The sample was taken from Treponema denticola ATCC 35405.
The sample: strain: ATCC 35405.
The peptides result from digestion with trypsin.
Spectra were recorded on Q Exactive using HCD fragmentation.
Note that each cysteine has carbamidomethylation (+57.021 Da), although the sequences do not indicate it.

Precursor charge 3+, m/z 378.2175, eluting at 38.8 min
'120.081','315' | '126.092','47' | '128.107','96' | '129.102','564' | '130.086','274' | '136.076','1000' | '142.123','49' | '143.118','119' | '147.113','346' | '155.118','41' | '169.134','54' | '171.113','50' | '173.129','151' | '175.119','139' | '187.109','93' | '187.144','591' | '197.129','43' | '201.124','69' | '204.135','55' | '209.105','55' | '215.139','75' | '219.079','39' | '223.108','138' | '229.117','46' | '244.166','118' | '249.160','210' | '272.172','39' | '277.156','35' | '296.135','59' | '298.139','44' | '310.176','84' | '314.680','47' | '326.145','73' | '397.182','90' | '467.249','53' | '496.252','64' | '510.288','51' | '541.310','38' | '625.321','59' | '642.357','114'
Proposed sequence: TLYLTSHAVK, high, 90%
Molecular formula: C52H85N13O15 | Monoisotopic mass: 1131.6288 Da | Error: +1.6 ppm | Matched intensity: 67% | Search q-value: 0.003 | Taxon: Treponema denticola | Order not fixed by the main ion series: T1-L2, Y3-L4, S6-V9
Ions assigned: 129.102 [y1-H2O] | 130.086 [y1-NH3] | 136.076 [Y immonium] | 143.118 [int AV-CO] | 147.113 [y1] | 171.113 [int AV] | 187.144 [a2] | 197.129 [b2-H2O] | 209.105 [int HA] | 215.139 [b2] | 249.160 [int LY-CO] | 277.156 [int LY] | 296.135 [int SHA] | 326.145 [int TSH] | 397.182 [int TSHA] | 541.310 [y5] | 625.321 [y6-NH3] | 642.357 [y6]